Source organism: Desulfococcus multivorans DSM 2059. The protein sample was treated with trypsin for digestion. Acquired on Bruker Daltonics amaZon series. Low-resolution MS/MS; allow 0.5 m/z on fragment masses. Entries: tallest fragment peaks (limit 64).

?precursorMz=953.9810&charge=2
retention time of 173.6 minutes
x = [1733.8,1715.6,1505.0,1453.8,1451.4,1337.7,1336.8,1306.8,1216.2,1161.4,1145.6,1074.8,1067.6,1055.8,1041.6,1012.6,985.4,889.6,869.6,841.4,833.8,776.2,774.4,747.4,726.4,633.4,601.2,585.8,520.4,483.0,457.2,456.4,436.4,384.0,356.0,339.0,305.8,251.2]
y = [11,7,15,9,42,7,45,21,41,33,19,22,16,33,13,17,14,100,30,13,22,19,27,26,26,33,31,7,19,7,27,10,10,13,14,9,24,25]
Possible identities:
- VASVVDPGDYASILDVMR	0.99
Modified residues: none
Molecular formula: C83H135N21O28S
Error: -1.7 ppm
Bonds covered: 8 of 17
Taxon: Desulfococcus multivorans
Precursor neutral mass: 1905.947 Da
Residues whose order the peaks leave open: V1-V4, P7-D9, Y10-A11, D15-R18
Fragment annotation:
456.4,b5
520.4,y4
633.4,y5
726.4,y13(2+)
776.2,y14(2+)
833.8,y7
985.4,b10-H2O
1067.6,y9
1074.8,b11
1161.4,b12
1336.8,y12
1337.7,y12 isotope
1451.4,y13